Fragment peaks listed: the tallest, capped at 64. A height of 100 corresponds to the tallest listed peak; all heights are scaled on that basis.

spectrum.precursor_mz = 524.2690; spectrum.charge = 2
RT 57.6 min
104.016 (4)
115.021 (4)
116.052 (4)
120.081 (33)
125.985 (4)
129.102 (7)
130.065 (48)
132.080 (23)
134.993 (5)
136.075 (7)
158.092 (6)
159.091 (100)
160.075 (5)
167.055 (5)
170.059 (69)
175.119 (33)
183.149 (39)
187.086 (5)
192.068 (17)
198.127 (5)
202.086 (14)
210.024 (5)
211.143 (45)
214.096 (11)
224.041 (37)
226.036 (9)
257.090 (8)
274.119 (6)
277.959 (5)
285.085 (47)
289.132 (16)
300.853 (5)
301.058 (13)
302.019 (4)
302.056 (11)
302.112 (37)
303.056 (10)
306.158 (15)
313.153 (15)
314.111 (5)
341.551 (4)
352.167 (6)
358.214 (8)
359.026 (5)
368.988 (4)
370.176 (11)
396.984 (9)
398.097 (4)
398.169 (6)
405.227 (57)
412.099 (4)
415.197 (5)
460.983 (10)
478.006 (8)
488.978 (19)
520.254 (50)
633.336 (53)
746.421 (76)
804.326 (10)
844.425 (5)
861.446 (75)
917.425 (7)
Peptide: WDLLDVMR
Conf.: very high, 99%
Alternative assignments: none
PTMs: none | Formula: C47H74N12O13S | Monoisotopic mass: 1046.5219 Da | Precursor error: +1.5 ppm | Explained intensity: 45% | Bond coverage: 7 of 7 | Precursor neutral mass: 1046.523 Da
Assigned peaks:
| m/z | ion |
|---|---|
| 159.09 | immonium W |
| 746.42 | y6 |
| 861.45 | y7 |
| 405.23 | y3 |
| 633.34 | y5 |
| 520.25 | y4 |
| 302.11 | b2 |
| 175.12 | y1 |
| 289.13 | y2-NH3 |
| 306.16 | y2 |
| 274.12 | a2 |
| 158.09 | y1-NH3 |
| 844.43 | y7-NH3 |
| 415.20 | b3 |

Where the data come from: The proteins were cleaved with trypsin. MS/MS acquired on Q Exactive HF.